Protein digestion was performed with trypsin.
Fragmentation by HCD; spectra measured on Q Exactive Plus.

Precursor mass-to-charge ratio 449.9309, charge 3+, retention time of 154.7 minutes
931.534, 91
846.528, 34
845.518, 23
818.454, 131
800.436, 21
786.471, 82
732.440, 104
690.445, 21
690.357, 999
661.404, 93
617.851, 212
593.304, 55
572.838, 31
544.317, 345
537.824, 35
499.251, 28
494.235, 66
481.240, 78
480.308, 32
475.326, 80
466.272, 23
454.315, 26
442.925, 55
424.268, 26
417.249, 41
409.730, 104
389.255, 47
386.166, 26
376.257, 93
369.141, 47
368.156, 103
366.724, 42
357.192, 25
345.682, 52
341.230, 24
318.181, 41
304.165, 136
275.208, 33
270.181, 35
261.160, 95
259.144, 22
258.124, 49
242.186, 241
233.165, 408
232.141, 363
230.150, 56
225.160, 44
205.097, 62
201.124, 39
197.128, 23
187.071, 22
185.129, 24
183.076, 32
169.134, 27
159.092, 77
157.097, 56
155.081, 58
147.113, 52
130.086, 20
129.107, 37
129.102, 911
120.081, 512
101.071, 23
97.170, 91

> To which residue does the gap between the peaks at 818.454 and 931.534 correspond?
A residue mass of 113.084, that of leucine or isoleucine (L/I), matches the observed gap of 113.080.

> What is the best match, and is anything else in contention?
* IFGVLKPVFDGR: very high

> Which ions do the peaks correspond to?
232.14 = y2+ +GR, 494.24 = y4+ +FD, 593.30 = y5+ +V, 690.36 = y6+ +P, 345.68 = y6++, 818.45 = y7+ +K, 409.73 = y7++, 931.53 = y8+ +L, 466.27 = y8++, 544.32 = y10++ +GV, 617.85 = y11++ +F, 261.16 = b2+ +IF, 318.18 = b3+ +G, 417.25 = b4+ +V, 800.44 = y7-H2O+, 233.17 = a2+, 389.26 = a4+, 129.10 = internal GV-CO, 157.10 = internal GV, 169.13 = internal PV-CO, 197.13 = internal PV, 205.10 = internal FG, 242.19 = internal LK, 270.18 = internal GVL, 304.17 = internal FGV, 120.08 = imm. F